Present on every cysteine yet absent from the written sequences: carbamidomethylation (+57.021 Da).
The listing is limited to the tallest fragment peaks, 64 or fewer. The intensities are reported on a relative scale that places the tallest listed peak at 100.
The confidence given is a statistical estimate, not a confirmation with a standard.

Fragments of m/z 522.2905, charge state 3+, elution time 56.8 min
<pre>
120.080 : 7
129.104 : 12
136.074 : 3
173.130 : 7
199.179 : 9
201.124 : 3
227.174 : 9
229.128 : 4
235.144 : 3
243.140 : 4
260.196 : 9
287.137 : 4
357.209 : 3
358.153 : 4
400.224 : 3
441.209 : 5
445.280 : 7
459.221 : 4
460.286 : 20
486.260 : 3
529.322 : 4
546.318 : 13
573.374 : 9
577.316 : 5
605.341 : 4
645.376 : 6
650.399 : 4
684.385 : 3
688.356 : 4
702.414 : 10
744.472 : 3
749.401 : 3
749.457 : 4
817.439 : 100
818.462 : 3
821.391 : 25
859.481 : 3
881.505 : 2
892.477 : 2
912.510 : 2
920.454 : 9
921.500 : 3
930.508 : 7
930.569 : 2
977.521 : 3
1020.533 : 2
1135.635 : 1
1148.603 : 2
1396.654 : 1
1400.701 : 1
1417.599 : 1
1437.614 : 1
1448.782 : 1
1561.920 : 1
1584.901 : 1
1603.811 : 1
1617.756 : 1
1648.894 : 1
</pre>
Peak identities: 260.196 -> y_2 | 445.280 -> y_4 | 546.318 -> y_5 | 744.472 -> y_7 | 859.481 -> y_8 | 821.391 -> b_7 | 920.454 -> b_8 | 357.209 -> y_3-NH3 | 688.356 -> b_6-H2O | 120.080 -> Imm-F
Best hit: FRGPFTDVVTANLK (90%)
Calculated mass: 1563.8409 Da; Mass error: +5.6 ppm; Intensity explained: 22%; Cleavages seen: 6 of 13; Precursor neutral mass: 1563.850 Da

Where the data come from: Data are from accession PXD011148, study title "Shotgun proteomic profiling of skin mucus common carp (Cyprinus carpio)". Sample origin: Cyprinus carpio. Experimental condition: material: skin mucus; treatment: Ichthyophthirius multifiliis exposure by cohabitation; time: 1 day post-exposure; group: exposed 1 day. The protein sample was treated with trypsin for digestion. MS/MS acquired on TripleTOF 5600.